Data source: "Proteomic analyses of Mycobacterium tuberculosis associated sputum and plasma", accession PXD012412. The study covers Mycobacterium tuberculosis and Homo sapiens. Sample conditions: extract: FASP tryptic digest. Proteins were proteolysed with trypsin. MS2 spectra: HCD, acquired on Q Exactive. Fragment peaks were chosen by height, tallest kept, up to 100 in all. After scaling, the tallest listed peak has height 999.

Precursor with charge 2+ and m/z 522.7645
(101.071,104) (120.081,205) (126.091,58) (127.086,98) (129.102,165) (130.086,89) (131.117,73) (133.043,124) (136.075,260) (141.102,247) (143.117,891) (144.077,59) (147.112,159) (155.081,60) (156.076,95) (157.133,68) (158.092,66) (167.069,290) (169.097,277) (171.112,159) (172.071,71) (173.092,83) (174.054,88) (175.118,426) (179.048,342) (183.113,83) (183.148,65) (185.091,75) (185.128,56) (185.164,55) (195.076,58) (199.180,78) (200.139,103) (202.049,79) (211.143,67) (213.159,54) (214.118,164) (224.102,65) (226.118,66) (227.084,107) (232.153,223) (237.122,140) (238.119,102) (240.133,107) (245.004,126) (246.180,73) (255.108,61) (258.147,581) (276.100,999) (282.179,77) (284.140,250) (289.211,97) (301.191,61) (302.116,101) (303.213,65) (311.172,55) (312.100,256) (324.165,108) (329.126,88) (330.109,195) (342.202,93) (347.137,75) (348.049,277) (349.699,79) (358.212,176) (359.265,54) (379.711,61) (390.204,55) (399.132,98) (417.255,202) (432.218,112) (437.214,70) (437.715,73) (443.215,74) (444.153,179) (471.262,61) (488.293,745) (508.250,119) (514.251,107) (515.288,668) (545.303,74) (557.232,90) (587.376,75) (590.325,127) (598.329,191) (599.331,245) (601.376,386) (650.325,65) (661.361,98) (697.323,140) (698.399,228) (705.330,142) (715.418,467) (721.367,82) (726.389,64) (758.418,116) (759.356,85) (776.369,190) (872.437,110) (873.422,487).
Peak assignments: 175.118 = y(1)+ +R | 303.213 = y(2)+ +K | 417.255 = y(3)+ +N | 488.293 = y(4)+ +A | 601.376 = y(5)+ +L | 301.191 = y(5)++ | 715.418 = y(6)+ +N | 358.212 = y(6)++ | 330.109 = b(3)+ +C(+39.99)SV | 444.153 = b(4)+ +N | 557.232 = b(5)+ +L | 158.092 = y(1)-NH3+ | 471.262 = y(4)-NH3+ | 698.399 = y(6)-NH3+ | 349.699 = y(6)-NH3++ | 312.100 = b(3)-H2O+ | 302.116 = a(3)+ | 514.251 = p-NH3++
Proposed peptide: C(+39.99)SVNLANKR
ID confidence: 0.70
Lower-ranked matches: other (0.30)
Precursor neutral mass: 1043.514 Da